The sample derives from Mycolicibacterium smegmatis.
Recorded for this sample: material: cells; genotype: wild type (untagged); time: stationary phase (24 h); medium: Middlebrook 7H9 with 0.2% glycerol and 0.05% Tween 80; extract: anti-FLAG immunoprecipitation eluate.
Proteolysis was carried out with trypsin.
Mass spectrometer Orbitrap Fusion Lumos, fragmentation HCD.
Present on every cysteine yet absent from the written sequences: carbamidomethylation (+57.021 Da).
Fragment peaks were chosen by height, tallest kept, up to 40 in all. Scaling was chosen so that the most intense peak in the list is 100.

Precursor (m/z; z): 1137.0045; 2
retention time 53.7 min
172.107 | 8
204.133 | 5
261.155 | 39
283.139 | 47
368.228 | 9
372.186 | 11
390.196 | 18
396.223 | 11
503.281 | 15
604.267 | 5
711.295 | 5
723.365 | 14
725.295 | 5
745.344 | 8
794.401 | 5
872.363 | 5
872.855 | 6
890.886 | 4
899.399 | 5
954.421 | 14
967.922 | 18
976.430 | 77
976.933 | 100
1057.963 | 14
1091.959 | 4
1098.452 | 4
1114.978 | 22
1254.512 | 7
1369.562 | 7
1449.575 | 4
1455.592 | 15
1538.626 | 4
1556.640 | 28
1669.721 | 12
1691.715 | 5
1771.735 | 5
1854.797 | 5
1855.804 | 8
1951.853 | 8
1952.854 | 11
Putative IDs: unassigned